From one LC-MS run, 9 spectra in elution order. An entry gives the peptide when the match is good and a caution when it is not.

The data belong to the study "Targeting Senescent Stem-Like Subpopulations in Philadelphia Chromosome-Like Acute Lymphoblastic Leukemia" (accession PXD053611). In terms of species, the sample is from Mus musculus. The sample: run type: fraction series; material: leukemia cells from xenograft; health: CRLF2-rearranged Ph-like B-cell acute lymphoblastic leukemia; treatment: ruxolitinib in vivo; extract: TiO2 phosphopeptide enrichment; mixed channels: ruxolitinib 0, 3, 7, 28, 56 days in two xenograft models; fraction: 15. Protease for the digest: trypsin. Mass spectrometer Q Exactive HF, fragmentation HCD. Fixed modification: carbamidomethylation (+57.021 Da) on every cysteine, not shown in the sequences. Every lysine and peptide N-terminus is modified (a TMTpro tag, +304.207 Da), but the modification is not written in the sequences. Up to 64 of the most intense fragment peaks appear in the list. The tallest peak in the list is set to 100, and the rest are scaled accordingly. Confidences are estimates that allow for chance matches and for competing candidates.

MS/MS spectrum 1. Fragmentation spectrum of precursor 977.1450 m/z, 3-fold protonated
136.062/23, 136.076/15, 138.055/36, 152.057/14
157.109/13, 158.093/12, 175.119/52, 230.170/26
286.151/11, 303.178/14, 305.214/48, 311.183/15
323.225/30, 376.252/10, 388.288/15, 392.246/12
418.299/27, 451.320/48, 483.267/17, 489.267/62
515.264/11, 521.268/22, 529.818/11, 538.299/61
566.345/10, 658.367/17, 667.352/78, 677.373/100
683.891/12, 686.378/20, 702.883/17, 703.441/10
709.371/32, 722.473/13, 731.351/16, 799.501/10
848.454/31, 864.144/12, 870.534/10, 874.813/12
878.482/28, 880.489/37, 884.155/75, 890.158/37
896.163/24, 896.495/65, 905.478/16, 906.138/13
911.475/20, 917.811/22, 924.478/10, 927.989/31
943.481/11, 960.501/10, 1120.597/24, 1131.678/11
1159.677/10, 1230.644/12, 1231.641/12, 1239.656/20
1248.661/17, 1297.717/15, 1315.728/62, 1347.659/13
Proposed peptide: LRELAGNTSS[Phospho]PPLS[Phospho]PGRPSPM[Oxidation]QR at M+1 (doubtful); else LRELAGNTSS[Phospho]PPLS[Phospho]PGRPSP[Oxidation]MQR at M+1 (doubtful); else LRELAGNTSS[Phospho]PPLS[Phospho]PGRP[Oxidation]SPMQR at M+1 (doubtful); else LRELAGNTSS[Phospho]PPLS[Phospho]P[Oxidation]GRPSPMQR at M+1 (doubtful)
Organism: Mus musculus; Precursor neutral mass: 2928.413 Da (M+1 peak)
Peaks accounted for for the first candidate: 175.119 y1 | 303.178 y2 | 731.351 y6 | 521.268 y9++ | 418.299 b1 | 703.441 b3 | 529.818 b7++ | 1159.677 b8 | 157.109 y1-H2O | 158.093 y1-NH3 | 286.151 y2-NH3 | 483.267 y4-CH4SO | 667.352 y6-CH4SO | 489.267 y9-CH4SO++ | 709.371 y13-H3PO4++ | 799.501 b4-NH3 | 870.534 b5-NH3 | 1315.728 b10-H3PO4 | 658.367 b10-H3PO4++ | 1131.678 a8 | 305.214 cleaved tag

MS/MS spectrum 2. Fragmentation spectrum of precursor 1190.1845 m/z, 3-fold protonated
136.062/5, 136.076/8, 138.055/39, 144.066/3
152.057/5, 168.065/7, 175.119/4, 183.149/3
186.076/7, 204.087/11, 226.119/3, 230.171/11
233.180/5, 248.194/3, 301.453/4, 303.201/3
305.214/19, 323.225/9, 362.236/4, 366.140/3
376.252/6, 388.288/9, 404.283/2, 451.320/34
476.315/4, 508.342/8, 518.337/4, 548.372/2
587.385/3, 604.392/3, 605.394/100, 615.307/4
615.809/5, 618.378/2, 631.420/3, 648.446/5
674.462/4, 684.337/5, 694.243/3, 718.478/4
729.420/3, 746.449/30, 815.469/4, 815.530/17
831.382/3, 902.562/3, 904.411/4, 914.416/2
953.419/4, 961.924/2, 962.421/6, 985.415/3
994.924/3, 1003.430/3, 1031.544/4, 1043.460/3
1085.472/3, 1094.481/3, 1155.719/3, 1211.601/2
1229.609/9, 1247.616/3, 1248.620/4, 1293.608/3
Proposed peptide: GRLDS[Phospho]SEM[Oxidation]DHS[Phospho]ENEDYTMSSPLPGK at M+2 (doubtful); else GRLDSS[Phospho]EM[Oxidation]DHS[Phospho]ENEDYTMSSPLPGK at M+2 (doubtful); else GRLDS[Phospho]SEM[Oxidation]DHSENEDYTMS[Phospho]SPLPGK at M+2 (doubtful); else GRLDS[Phospho]SEM[Oxidation]DHSENEDY[Phospho]TMSSPLPGK at M+2 (doubtful)
Precursor neutral mass: 3567.532 Da (M+2 peak)
Peaks accounted for for the first candidate: 451.320 y1 | 508.342 y2 | 605.394 y3 | 303.201 y3++ | 718.478 y4 | 815.530 y5 | 902.562 y6 | 362.236 b1 | 518.337 b2 | 631.420 b3 | 746.449 b4 | 587.385 y3-H2O | 729.420 b4-NH3 | 815.469 b5-H3PO4 | 1031.544 b7-H3PO4 | 1293.608 b9-H3PO4 | 136.076 Y immonium | 305.214 cleaved tag

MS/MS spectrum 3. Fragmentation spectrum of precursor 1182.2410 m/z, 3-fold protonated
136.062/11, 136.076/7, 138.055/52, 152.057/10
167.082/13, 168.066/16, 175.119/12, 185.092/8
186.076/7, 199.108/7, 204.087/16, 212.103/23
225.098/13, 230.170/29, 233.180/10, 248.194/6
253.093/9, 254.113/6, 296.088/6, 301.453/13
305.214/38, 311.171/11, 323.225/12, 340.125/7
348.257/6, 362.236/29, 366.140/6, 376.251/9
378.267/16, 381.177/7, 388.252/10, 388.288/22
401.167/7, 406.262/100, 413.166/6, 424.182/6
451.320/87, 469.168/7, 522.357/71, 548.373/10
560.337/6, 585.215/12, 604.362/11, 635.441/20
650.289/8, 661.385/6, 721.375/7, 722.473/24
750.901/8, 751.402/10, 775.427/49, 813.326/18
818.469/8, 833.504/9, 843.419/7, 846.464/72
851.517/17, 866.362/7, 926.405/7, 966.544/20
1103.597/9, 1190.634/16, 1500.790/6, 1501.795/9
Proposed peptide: TPTGNAPS[Phospho]SESDIDISSPNVSHDESIAK at M+1 (doubtful); else TPTGNAPSS[Phospho]ESDIDISSPNVSHDESIAK at M+1 (doubtful); else TPTGNAPSSESDIDISS[Phospho]PNVSHDESIAK at M+1 (doubtful); else TPTGNAPSSES[Phospho]DIDISSPNVSHDESIAK at M+1 (doubtful)
Organism: Mus musculus; Precursor neutral mass: 3543.701 Da (M+1 peak)
Peaks accounted for for the first candidate: 451.320 y1 | 522.357 y2 | 635.441 y3 | 722.473 y4 | 851.517 y5 | 966.544 y6 | 1103.597 y7 | 1190.634 y8 | 1500.790 y11 | 750.901 y11++ | 406.262 b1 | 604.362 b3 | 661.385 b4 | 775.427 b5 | 846.464 b6 | 833.504 y5-H2O | 378.267 a1 | 818.469 a6 | 167.082 SP-H2O internal | 185.092 SP internal | 199.108 PT internal | 212.103 PN internal | 225.098 SH internal | 253.093 HD internal | 311.171 PNV internal | 340.125 SHD internal | 469.168 SHDE internal | 650.289 PNVSHD internal | 305.214 cleaved tag | 751.402 y11++ isotope | 1501.795 y11 isotope

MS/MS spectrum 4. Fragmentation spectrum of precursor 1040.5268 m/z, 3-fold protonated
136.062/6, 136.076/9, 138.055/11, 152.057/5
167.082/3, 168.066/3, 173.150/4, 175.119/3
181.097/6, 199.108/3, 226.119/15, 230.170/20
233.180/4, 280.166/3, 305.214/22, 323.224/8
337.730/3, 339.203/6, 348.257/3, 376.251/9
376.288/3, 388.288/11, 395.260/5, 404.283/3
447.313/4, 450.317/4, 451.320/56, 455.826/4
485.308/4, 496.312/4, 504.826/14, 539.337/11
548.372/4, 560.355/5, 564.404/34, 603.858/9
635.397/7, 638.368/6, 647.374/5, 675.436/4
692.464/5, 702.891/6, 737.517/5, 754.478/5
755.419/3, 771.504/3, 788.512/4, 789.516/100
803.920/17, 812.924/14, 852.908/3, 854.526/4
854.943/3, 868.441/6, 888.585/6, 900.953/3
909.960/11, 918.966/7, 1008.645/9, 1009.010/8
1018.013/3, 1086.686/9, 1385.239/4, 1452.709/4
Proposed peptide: KRDS[Phospho]ESESDET[Phospho]PTVPQLK at M+1 (fairly confident); else KRDS[Phospho]ESES[Phospho]DETPTVPQLK at M+1 (doubtful)
Mods: phosphorylation on S4 and phosphorylation on T11; Elemental formula: C108[13C]21H217N27[15N]6O50P2; Organism: Mus musculus; Precursor neutral mass: 3118.559 Da (M+1 peak)
Peaks accounted for for the first candidate: 451.320 y1 | 564.404 y2 | 692.464 y3 | 789.516 y4 | 395.260 y4++ | 888.585 y5 | 1086.686 y7 | 737.517 b1 | 447.313 b2++ | 1008.645 b3 | 504.826 b3++ | 675.436 y3-NH3 | 771.504 y4-H2O | 496.312 b3-NH3++ | 539.337 b4-H3PO4++ | 603.858 b5-H3PO4++ | 647.374 b6-H3PO4++ | 812.924 b9-H3PO4++ | 852.908 b9-H2O++ | 181.097 PT-H2O internal | 199.108 PT internal | 226.119 PQ internal | 339.203 PQL internal | 305.214 cleaved tag

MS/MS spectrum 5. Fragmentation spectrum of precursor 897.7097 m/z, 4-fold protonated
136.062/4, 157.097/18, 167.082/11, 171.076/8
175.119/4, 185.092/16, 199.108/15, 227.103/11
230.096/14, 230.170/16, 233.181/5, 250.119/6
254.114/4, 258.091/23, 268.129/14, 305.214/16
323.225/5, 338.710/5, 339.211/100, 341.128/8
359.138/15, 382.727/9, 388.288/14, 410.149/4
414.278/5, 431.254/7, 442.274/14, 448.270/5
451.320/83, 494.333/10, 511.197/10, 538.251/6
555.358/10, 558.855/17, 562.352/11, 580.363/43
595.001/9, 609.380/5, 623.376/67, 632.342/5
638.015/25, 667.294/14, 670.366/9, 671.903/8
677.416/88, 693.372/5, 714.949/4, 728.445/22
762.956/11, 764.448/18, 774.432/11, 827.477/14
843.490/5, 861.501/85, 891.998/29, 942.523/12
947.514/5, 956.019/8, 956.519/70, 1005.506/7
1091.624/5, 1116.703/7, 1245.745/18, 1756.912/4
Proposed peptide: HIKEEPLS[Phospho]EEEPCTSTAVPSPEK at M+1 (confident)
Mods: phosphorylation on S8; Elemental formula: C134[13C]21H252N31[15N]6O54PS; Organism: Mus musculus; Precursor neutral mass: 3586.810 Da (M+1 peak)
Peaks accounted for: 451.320 y1 | 580.363 y2 | 677.416 y3 | 339.211 y3++ | 764.448 y4 | 382.727 y4++ | 861.501 y5 | 431.254 y5++ | 442.274 b1 | 555.358 b2 | 494.333 b3++ | 1116.703 b4 | 558.855 b4++ | 1245.745 b5 | 623.376 b5++ | 671.903 b6++ | 448.270 b6+++ | 728.445 b7++ | 1005.506 b11++ | 562.352 y2-H2O | 843.490 y5-H2O | 762.956 b8-H3PO4++ | 827.477 b9-H3PO4++ | 891.998 b10-H3PO4++ | 956.519 b11-H3PO4++ | 414.278 a1 | 157.097 PS-CO internal | 167.082 PS-H2O internal | 185.092 PS internal | 199.108 EP-CO internal | 227.103 EP internal | 230.096 PC-CO internal | 258.091 PC internal | 341.128 PCT-H2O internal | 359.138 PCT internal | 305.214 cleaved tag

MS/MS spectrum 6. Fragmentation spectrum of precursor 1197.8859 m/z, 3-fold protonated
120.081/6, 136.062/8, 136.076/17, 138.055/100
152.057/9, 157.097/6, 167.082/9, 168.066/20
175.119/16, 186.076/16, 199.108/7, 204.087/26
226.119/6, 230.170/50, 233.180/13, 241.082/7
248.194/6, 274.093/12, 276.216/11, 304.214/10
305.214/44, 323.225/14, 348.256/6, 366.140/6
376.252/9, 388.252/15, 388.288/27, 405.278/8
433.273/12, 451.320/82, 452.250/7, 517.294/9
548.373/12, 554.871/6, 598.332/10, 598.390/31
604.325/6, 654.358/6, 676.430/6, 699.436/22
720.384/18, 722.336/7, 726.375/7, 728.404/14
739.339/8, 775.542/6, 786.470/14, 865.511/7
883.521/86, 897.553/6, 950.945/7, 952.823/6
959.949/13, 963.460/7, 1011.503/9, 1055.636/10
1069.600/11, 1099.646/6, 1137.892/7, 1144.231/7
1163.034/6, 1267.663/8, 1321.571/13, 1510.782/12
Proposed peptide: M[Oxidation]ES[Phospho]TEEN[Deamidated]EDRLATSSPEQSWPSTFK (doubtful); else M[Oxidation]ES[Phospho]TEENEDRLATSSPEQSWPSTFK at M+1 (doubtful); else M[Oxidation]EST[Phospho]EENEDRLATSSPEQSWPSTFK at M+1 (doubtful); else M[Oxidation]ESTEENEDRLATSS[Phospho]PEQSWPSTFK at M+1 (doubtful)
Organism: Mus musculus; Precursor neutral mass: 3590.636 Da
Peaks accounted for for the first candidate: 451.320 y1 | 598.390 y2 | 699.436 y3 | 786.470 y4 | 883.521 y5 | 1069.600 y6 | 1510.782 y10 | 452.250 b1 | 865.511 y5-H2O | 1267.663 y8-NH3 | 517.294 b2-CH4SO | 120.081 F immonium | 305.214 cleaved tag

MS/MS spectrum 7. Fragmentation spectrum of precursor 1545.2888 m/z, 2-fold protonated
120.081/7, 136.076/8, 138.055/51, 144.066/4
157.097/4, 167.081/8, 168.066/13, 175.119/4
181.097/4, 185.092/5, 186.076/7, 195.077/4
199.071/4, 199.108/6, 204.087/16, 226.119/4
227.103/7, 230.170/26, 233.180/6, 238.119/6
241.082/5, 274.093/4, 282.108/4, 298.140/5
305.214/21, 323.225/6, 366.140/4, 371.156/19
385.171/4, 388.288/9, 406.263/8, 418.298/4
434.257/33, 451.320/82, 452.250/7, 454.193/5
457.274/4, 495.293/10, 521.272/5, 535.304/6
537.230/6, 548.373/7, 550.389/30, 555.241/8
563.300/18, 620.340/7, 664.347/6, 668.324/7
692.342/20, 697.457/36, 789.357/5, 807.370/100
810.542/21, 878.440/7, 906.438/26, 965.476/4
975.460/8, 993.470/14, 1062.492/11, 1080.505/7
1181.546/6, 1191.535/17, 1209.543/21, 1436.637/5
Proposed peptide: EEEDVSSEPEASPSADTTILFVK at M+1 (confident)
Mods: only the fixed ones; Elemental formula: C122[13C]14H216N26[15N]4O50; Organism: Mus musculus; Precursor neutral mass: 3088.563 Da (M+1 peak)
Peaks accounted for: 451.320 y1 | 550.389 y2 | 697.457 y3 | 810.542 y4 | 434.257 b1 | 563.300 b2 | 692.342 b3 | 807.370 b4 | 906.438 b5 | 993.470 b6 | 1080.505 b7 | 1209.543 b8 | 789.357 b4-H2O | 975.460 b6-H2O | 1062.492 b7-H2O | 1191.535 b8-H2O | 406.263 a1 | 535.304 a2 | 664.347 a3 | 878.440 a5 | 965.476 a6 | 1181.546 a8 | 157.097 SP-CO internal | 167.081 SP-H2O internal | 185.092 SP internal | 199.108 EP-CO internal | 227.103 EP internal | 298.140 PEA internal | 371.156 PSAD internal | 385.171 PEAS internal | 120.081 F immonium | 305.214 cleaved tag

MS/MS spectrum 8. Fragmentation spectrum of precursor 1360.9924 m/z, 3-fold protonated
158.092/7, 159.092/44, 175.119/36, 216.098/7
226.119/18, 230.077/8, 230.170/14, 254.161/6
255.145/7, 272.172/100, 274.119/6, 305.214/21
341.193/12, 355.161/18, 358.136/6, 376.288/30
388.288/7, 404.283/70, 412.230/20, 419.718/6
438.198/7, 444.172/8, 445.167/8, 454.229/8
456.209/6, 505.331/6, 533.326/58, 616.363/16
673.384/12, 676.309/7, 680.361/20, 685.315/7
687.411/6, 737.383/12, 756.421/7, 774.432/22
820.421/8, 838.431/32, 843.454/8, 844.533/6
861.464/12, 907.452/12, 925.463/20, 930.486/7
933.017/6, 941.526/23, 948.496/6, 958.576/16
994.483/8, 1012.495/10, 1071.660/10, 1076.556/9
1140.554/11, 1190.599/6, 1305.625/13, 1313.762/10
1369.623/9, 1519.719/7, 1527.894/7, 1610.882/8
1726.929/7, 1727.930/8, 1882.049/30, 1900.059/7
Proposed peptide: VEM[Oxidation]GTSSQNDVDMSWIPQETLNQINKAS[Phospho]PR at M+1 (confident)
Mods: oxidation on M3 and phosphorylation on S28; Elemental formula: C157[13C]14H278N43[15N]4O61PS2; Organism: Mus musculus; Precursor neutral mass: 4079.955 Da (M+1 peak)
Peaks accounted for: 175.119 y1 | 272.172 y2 | 404.283 b1 | 533.326 b2 | 680.361 b3 | 737.383 b4 | 838.431 b5 | 925.463 b6 | 1012.495 b7 | 1140.554 b8 | 1369.623 b10 | 158.092 y1-NH3 | 254.161 y2-H2O | 255.145 y2-NH3 | 341.193 y3-H3PO4 | 412.230 y4-H3PO4 | 844.533 y5-H3PO4 | 958.576 y6-H3PO4 | 1071.660 y7-H3PO4 | 1313.762 y9-H3PO4 | 1527.894 y11-H3PO4 | 1882.049 y14-H3PO4 | 941.526 y14-H3PO4++ | 616.363 b3-CH4SO | 673.384 b4-CH4SO | 774.432 b5-CH4SO | 820.421 b5-H2O | 861.464 b6-CH4SO | 907.452 b6-H2O | 948.496 b7-CH4SO | 994.483 b7-H2O | 1076.556 b8-CH4SO | 1190.599 b9-CH4SO | 1305.625 b10-CH4SO | 1519.719 b12-CH4SO | 376.288 a1 | 505.331 a2 | 216.098 SQ internal | 226.119 PQ internal | 230.077 ND internal | 274.119 SW internal | 355.161 PQE internal | 358.136 QND internal | 444.172 NDVD internal | 445.167 SQND internal | 456.209 PQET internal | 159.092 W immonium | 305.214 cleaved tag

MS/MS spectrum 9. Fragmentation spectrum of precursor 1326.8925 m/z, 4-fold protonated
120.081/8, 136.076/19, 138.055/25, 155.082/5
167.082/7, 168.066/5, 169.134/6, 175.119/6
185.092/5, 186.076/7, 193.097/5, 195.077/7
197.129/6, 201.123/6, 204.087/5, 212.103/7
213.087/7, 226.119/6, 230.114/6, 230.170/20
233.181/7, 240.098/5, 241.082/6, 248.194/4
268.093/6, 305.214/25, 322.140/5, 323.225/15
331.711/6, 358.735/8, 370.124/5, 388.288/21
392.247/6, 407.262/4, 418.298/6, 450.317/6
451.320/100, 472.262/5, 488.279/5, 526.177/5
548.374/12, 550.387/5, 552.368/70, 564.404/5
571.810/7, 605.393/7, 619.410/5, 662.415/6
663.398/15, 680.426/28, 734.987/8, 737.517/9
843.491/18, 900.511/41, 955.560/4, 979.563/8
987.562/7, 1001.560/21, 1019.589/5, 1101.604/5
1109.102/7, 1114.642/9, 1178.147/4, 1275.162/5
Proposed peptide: KKGELM[Oxidation]ENDQDAMEYS[Phospho]S[Phospho]EEEEVDLQTALTGYQTK at M+2 (doubtful); else KKGELM[Oxidation]ENDQDAMEYS[Phospho]SEEEEVDLQT[Phospho]ALTGYQTK at M+2 (doubtful); else KKGELM[Oxidation]ENDQDAMEYSS[Phospho]EEEEVDLQT[Phospho]ALTGYQTK at M+2 (doubtful); else KKGELM[Oxidation]ENDQDAMEY[Phospho]S[Phospho]SEEEEVDLQTALTGYQTK at M+2 (doubtful)
Precursor neutral mass: 5303.541 Da (M+2 peak)
Peaks accounted for for the first candidate: 451.320 y1 | 552.368 y2 | 680.426 y3 | 843.491 y4 | 900.511 y5 | 1001.560 y6 | 1114.642 y7 | 737.517 b1 | 734.987 b5++ | 987.562 b9++ | 1109.102 b11++ | 662.415 y3-H2O | 663.398 y3-NH3 | 331.711 y3-H2O++ | 212.103 QT-H2O internal | 230.114 QT internal | 322.140 TGY internal | 136.076 Y immonium | 305.214 cleaved tag